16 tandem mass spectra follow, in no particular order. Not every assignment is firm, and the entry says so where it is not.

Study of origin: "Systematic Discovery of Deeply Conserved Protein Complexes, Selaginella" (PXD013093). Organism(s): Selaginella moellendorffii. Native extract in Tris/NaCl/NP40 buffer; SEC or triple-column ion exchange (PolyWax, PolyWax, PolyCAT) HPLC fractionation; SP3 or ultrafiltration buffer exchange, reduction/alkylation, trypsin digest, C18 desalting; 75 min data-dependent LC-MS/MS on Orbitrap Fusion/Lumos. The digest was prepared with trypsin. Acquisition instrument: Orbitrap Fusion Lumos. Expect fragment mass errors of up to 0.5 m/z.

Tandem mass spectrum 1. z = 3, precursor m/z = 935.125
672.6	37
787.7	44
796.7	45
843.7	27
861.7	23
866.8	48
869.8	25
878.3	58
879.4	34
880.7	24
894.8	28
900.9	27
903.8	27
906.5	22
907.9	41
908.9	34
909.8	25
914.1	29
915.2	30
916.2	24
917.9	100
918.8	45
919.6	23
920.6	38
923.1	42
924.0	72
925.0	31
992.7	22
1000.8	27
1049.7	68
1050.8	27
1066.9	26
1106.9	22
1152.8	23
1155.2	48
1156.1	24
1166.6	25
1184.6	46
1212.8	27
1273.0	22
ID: LFIQTM(+15.99)EIKNENNYDFDPLDVTK
Match confidence: 0.50
Lower-ranked matches: nothing close
Interpreted peaks:
* 1049.7 = y9+
* 878.3 = b14++
* 796.7 = b13++
* 787.7 = y7+
* 672.6 = y6+
* 1050.8 = y9+ M+1
* 1212.8 = y10+
* 1066.9 = b17++
* 861.7 = b7-H2O+
* 906.5 = y15++
* 992.7 = b8+

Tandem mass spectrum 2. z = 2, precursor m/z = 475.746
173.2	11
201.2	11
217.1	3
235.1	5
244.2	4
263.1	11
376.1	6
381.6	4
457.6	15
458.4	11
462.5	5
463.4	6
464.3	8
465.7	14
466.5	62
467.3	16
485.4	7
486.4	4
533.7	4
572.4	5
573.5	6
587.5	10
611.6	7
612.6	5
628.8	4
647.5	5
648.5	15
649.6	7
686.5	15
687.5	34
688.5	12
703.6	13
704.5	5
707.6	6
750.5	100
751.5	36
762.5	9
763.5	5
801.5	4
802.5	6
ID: unassigned

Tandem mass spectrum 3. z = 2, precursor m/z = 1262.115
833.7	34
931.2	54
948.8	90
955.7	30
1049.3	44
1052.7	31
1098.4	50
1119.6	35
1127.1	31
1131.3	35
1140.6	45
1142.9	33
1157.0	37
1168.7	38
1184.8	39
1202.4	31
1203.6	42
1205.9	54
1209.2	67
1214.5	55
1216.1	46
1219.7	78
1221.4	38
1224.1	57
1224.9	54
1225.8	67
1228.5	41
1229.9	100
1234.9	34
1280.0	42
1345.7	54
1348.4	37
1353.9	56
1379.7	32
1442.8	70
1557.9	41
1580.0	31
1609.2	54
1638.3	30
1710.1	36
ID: SAGNVASGDGVTSNSASLSTDSGVAALK
Match confidence: 0.45
Lower-ranked matches: nothing close
Interpreted peaks:
* 948.8 = y10+
* 1219.7 = y13+
* 1609.2 = y17+

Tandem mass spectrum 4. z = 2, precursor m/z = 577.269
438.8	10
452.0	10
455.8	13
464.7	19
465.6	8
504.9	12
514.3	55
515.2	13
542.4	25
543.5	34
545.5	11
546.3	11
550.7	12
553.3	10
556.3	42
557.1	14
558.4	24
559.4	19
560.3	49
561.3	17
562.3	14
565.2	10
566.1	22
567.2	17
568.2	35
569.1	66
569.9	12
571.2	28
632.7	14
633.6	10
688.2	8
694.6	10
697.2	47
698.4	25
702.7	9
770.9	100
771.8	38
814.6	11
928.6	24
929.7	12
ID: no reliable match

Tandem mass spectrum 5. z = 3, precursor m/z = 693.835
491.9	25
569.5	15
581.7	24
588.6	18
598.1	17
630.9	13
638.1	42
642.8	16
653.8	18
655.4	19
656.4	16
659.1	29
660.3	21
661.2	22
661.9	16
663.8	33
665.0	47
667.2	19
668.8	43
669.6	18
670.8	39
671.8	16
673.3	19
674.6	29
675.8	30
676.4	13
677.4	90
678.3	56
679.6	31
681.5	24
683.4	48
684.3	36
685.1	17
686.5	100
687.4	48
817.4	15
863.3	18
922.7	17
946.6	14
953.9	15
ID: unassigned

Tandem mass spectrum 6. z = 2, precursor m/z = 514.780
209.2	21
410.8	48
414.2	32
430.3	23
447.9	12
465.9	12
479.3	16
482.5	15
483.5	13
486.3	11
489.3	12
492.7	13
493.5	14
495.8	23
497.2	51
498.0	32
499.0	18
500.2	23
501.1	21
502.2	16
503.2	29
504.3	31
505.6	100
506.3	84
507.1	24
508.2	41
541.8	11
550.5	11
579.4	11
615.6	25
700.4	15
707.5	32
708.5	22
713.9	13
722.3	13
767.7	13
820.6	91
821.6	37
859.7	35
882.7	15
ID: AHIQAFVDK
Match confidence: 0.95
Lower-ranked matches: nothing close
Interpreted peaks:
* 505.6 = precursor-H2O++
* 820.6 = y7+
* 410.8 = y7++
* 508.2 = y4+
* 821.6 = y7+ M+1
* 707.5 = y6+
* 209.2 = b2+
* 479.3 = y8++
* 882.7 = b8+
* 767.7 = b7+
* 579.4 = y5+

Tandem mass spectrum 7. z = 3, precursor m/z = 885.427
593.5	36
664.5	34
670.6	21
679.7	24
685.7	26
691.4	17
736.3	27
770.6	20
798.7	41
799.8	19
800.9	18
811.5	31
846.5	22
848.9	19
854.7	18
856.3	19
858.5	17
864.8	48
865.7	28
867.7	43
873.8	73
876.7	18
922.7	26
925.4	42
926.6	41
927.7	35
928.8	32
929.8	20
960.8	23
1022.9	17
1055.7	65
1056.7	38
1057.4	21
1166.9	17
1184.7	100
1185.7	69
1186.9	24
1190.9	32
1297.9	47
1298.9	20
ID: unidentified

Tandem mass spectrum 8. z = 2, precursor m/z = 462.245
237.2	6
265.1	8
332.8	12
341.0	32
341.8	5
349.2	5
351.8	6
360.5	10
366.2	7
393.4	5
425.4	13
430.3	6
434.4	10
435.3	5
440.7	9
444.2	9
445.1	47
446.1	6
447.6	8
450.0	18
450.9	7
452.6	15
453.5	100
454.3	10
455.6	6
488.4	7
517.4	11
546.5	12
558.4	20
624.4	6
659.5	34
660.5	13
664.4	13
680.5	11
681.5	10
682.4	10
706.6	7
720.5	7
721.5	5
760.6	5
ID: YTIADAAAK
Match confidence: 0.65
Lower-ranked matches: DSYQGLLK (0.10)
More than one sequence is compatible with the scan.
Interpreted peaks, assuming the first:
* 453.5 = precursor-H2O++
* 659.5 = y7+
* 660.5 = y7+ M+1
* 546.5 = y6+
* 360.5 = y4+ or b3-H2O+
* 265.1 = b2+
* 706.6 = b7+
* 237.2 = a2+
* 760.6 = y8+

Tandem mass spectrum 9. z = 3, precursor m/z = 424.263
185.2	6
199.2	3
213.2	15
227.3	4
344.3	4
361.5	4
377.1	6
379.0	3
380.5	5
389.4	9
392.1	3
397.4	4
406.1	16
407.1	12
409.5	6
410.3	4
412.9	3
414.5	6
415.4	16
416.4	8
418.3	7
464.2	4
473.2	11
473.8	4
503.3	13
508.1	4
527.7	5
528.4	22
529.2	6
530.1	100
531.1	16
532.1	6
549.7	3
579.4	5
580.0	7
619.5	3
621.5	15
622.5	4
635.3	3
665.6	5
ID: IVLAEIESLKR
Match confidence: 0.90
Lower-ranked matches: nothing close
Interpreted peaks:
* 530.1 = y9++
* 621.5 = b6-H2O+
* 213.2 = b2+
* 503.3 = y4+
* 473.2 = y8++
* 185.2 = a2+
* 579.4 = y10++
* 397.4 = b4+
* 622.5 = b6-H2O+ M+1

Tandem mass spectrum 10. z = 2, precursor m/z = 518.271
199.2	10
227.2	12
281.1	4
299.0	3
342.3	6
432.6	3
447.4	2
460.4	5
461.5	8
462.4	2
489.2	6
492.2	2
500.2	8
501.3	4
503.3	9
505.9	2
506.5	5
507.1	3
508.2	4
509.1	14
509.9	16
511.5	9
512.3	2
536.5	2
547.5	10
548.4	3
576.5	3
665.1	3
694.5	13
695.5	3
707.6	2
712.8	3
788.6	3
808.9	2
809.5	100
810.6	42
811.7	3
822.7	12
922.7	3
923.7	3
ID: LIDFSPSEK
Match confidence: 0.85
Lower-ranked matches: nothing close
Interpreted peaks:
* 809.5 = y7+
* 810.6 = y7+ M+1
* 694.5 = y6+
* 227.2 = b2+
* 547.5 = y5+
* 461.5 = a4+
* 342.3 = b3+
* 460.4 = y4+
* 922.7 = y8+
* 695.5 = y6+ M+1
* 576.5 = b5+
* 548.4 = y5+ M+1
* 923.7 = y8+ M+1

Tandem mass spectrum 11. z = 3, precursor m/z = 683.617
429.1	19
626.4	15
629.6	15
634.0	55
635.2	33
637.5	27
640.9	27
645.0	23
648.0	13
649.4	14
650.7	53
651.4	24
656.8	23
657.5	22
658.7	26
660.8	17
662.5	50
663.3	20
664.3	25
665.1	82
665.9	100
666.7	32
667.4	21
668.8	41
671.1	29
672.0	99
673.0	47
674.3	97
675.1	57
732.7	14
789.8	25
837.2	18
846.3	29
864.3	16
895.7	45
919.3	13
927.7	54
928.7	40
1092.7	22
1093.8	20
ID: no reliable match

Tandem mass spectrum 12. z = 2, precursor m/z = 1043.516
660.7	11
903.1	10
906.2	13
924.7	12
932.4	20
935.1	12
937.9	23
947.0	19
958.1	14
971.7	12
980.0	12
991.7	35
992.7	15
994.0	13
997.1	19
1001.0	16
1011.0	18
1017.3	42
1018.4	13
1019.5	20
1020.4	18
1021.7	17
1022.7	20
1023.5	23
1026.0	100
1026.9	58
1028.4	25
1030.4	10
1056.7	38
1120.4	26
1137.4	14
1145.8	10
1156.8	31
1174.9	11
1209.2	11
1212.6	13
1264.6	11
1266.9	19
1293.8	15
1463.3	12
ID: no confident match

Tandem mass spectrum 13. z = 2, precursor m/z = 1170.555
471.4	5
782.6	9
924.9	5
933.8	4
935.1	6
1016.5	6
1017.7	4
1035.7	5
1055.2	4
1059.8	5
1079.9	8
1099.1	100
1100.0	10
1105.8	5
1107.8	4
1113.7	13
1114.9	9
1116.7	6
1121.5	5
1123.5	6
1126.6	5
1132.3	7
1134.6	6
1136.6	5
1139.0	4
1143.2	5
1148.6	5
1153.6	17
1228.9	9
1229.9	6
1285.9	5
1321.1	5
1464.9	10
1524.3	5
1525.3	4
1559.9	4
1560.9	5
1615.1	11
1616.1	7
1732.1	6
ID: not identified

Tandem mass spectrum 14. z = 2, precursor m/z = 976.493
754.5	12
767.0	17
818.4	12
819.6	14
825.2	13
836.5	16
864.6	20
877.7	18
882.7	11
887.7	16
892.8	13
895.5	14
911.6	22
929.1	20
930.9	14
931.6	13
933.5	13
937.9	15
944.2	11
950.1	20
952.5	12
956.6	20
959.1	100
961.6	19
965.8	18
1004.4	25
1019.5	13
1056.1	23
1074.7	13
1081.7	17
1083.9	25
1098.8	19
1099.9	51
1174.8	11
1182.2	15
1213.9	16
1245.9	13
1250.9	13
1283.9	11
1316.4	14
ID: unidentified

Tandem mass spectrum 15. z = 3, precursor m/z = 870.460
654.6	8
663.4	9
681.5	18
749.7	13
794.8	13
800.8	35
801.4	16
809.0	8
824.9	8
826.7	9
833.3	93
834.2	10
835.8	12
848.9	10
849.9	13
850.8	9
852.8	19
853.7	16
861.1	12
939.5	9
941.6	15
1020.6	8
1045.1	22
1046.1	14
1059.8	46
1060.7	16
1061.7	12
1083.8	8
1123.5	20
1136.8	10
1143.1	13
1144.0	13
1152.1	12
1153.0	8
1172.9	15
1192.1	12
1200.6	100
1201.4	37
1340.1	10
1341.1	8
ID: LPPGPPAVPIFGNWLQVGDDLNHR
Match confidence: 0.60
Lower-ranked matches: nothing close
Interpreted peaks:
* 1200.6 = y22++
* 800.8 = y22+++
* 1123.5 = y20++
* 835.8 = y14++
* 1152.1 = y21++
* 939.5 = b10+
* 1083.8 = b21-H2O++

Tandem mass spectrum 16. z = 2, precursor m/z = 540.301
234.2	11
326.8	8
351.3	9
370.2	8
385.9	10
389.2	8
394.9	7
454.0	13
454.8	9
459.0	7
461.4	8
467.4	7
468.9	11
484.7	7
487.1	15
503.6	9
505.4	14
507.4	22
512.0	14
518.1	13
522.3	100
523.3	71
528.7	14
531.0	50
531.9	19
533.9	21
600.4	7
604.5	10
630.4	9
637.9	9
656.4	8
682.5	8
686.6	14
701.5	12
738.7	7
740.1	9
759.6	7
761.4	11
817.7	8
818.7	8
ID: not identified